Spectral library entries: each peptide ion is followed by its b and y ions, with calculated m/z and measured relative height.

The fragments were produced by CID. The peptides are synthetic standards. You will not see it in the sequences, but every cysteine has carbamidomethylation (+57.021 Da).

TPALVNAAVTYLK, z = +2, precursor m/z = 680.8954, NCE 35
199.108 = 2 (b2) / 260.197 = 3 (y2) / 270.145 = 15 (b3) / 383.229 = 26 (b4) /
423.260 = 9 (y3) / 440.250 = 4 (y8 2+) / 482.297 = 20 (b5) / 489.785 = 4 (y9 2+) /
524.308 = 27 (y4) / 581.845 = 9 (y11 2+) / 596.340 = 7 (b6) / 623.376 = 18 (y5) /
630.372 = 38 (y12 2+) / 667.377 = 8 (b7) / 694.413 = 27 (y6) / 738.414 = 5 (b8) /
765.451 = 25 (y7) / 837.483 = 10 (b9) / 879.493 = 94 (y8) / 938.531 = 4 (b10) /
978.562 = 100 (y9) / 1091.646 = 26 (y10) / 1101.594 = 5 (b11) / 1162.683 = 22 (y11) /
1214.678 = 6 (b12) / 1259.736 = 1 (y12)

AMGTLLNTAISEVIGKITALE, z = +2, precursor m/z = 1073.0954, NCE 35
332.182 = 3 (y3) / 361.154 = 1 (b4) / 433.229 = 14 (y4) / 474.238 = 4 (b5) /
546.313 = 9 (y5) / 580.332 = 4 (y11 2+) / 587.322 = 12 (b6) / 672.393 = 4 (y13 2+) /
674.408 = 20 (y6) / 701.365 = 7 (b7) / 722.917 = 5 (y14 2+) / 731.430 = 100 (y7) /
800.442 = 8 (b16 2+) / 802.413 = 10 (b8) / 836.480 = 11 (y16 2+) / 844.514 = 45 (y8) /
856.984 = 26 (b17 2+) / 873.450 = 15 (b9) / 893.022 = 9 (y17 2+) / 907.508 = 52 (b18 2+) /
943.027 = 72 (b19 2+) / 943.546 = 65 (y18 2+) / 943.582 = 65 (y9) / 972.057 = 6 (y19 2+) /
986.534 = 36 (b10) / 1037.577 = 13 (y20 2+) / 1159.657 = 72 (y11) / 1202.609 = 10 (b12) /
1272.741 = 27 (y12) / 1301.677 = 30 (b13) / 1343.778 = 26 (y13) / 1414.761 = 47 (b14) /
1444.826 = 22 (y14) / 1471.782 = 11 (b15) / 1558.869 = 27 (y15) / 1599.877 = 18 (b16) /
1671.953 = 13 (y16) / 1712.962 = 48 (b17) / 1785.037 = 3 (y17) / 1814.009 = 12 (b18) /
1885.046 = 5 (b19) / 1886.084 = 6 (y18) / 1943.106 = 1 (y19)

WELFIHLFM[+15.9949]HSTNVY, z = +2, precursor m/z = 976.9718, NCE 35
281.150 = 1 (y2) / 316.129 = 2 (b2) / 395.193 = 1 (y3) / 429.213 = 3 (b3) /
470.258 = 1 (b7 2+) / 496.240 = 1 (y4) / 564.263 = 1 (y9 2+) / 576.282 = 2 (b4) /
583.272 = 1 (y5) / 617.310 = 2 (b9 2+) / 632.793 = 1 (y10 2+) / 685.839 = 1 (b10 2+) /
689.335 = 2 (y11 2+) / 689.366 = 2 (b5) / 720.331 = 4 (y6) / 729.355 = 6 (b11 2+) /
779.879 = 3 (b12 2+) / 819.411 = 7 (y13 2+) / 826.425 = 5 (b6) / 836.901 = 38 (b13 2+) /
867.367 = 3 (y7) / 883.932 = 1 (y14 2+) / 886.435 = 100 (b14 2+) / 939.509 = 9 (b7) /
1014.435 = 4 (y8) / 1086.577 = 4 (b8) / 1127.519 = 4 (y9) / 1233.613 = 4 (b9) /
1264.578 = 10 (y10) / 1370.671 = 5 (b10) / 1377.662 = 3 (y11) / 1457.703 = 2 (b11) /
1524.730 = 1 (y12) / 1558.751 = 1 (b12) / 1637.814 = 1 (y13) / 1672.794 = 1 (b13)

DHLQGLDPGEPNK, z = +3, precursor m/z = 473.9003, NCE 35
147.113 = 1 (y1) / 179.608 = 1 (y3 2+) / 244.129 = 2 (y4 2+) / 253.093 = 1 (b2) /
261.156 = 1 (y2) / 276.132 = 1 (b5 2+) / 321.166 = 100 (y6 2+) / 332.674 = 13 (b6 2+) /
358.208 = 6 (y3) / 366.177 = 2 (b3) / 378.680 = 29 (y7 2+) / 390.188 = 43 (b7 2+) /
435.222 = 2 (y8 2+) / 438.714 = 8 (b8 2+) / 463.733 = 2 (y9 2+) / 467.225 = 6 (b9 2+) /
487.251 = 1 (y4) / 494.236 = 9 (b4) / 527.762 = 1 (y10 2+) / 531.746 = 8 (b10 2+) /
544.273 = 6 (y5) / 551.257 = 8 (b5) / 580.273 = 1 (b11 2+) / 584.304 = 1 (y11 2+) /
637.294 = 1 (b12 2+) / 641.325 = 42 (y6) / 664.341 = 14 (b6) / 756.352 = 13 (y7) /
779.368 = 42 (b7) / 869.436 = 1 (y8) / 933.442 = 1 (b9) / 1062.485 = 1 (b10) /
1159.538 = 1 (b11)